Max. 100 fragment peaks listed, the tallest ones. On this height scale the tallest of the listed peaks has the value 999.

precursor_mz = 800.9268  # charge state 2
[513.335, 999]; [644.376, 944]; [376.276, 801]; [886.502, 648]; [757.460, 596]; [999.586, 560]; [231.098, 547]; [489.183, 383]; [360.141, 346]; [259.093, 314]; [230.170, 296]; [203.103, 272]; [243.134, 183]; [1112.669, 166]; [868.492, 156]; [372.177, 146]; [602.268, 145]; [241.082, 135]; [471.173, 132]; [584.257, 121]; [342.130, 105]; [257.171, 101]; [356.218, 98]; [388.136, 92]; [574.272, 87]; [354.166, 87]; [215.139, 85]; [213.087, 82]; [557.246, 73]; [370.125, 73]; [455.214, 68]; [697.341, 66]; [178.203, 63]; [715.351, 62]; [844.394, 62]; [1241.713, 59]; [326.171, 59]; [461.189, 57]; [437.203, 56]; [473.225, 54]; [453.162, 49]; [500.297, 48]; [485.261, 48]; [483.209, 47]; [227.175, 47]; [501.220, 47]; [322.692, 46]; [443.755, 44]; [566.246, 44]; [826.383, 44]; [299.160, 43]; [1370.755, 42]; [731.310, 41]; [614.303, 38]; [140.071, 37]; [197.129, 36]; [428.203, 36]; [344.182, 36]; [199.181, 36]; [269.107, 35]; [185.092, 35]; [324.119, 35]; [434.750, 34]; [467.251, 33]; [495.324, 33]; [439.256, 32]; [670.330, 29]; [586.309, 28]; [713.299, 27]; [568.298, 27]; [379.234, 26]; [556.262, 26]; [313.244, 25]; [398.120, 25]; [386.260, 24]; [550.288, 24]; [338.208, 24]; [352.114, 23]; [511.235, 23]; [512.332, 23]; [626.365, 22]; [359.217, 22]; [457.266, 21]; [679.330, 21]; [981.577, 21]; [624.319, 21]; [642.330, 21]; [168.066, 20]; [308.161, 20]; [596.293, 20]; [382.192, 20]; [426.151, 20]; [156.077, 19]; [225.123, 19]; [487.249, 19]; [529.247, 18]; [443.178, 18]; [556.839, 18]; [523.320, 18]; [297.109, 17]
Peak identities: 199.181 is internal LL-CO, 203.103 is a2, 213.087 is b2-H2O, 215.139 is internal EL-CO, 225.123 is internal EL-H2O, 227.175 is internal LL, 230.170 is whole tag, 231.098 is b2, 241.082 is internal EE-H2O, 243.134 is internal EL, 259.093 is internal EE, 269.107 is internal MH, 338.208 is internal ELL-H2O, 342.130 is b3-H2O, 354.166 is internal EEL-H2O, 356.218 is internal ELL, 360.141 is b3, 370.125 is internal EEE-H2O, 372.177 is internal EEL, 376.276 is y1, 382.192 is internal IMH, 388.136 is internal EEE, 434.750 is y5-H2O++, 443.755 is y5++, 461.189 is a4, 471.173 is b4-H2O, 485.261 is internal EELL, 489.183 is b4, 495.324 is y2-H2O, 500.297 is y6++, 501.220 is internal EEEL, 511.235 is internal EIMH, 513.335 is y2, 556.839 is y7++, 574.272 is a5, 584.257 is b5-H2O, 602.268 is b5, 626.365 is y3-H2O, 644.376 is y3, 697.341 is b6-H2O, 715.351 is b6, 757.460 is y4, 826.383 is b7-H2O, 844.394 is b7, 868.492 is y5-H2O, 886.502 is y5, 981.577 is y6-H2O, 999.586 is y6, 1112.669 is y7, 1241.713 is y8, 1370.755 is y9
Peptide call: TEEELLEIMHK[TMT6plex], probability 99%
Calculated mass: 1599.8381 Da
Precursor error: +0.6 ppm
Cleavages seen: 9 of 10
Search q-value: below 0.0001
Protein match: Carboxylesterase 1F (Ces1f, Q91WU0)
Protein positions: 289-299
Measured neutral mass: 1599.839 Da
Stretches of unproven order: T1-E2

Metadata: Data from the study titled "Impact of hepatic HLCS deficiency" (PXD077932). The sample material stems from Mus musculus. Experimental condition: run type: fraction series; material: liver; genotype: Hlcs floxed; time: 24 h fasted; tmt mix: eGFP-injected control and iCre-injected Hlcs liver knockout; fraction: 23. Protein cleavage by trypsin. The spectra come from Orbitrap Fusion Lumos, and fragmentation was by HCD.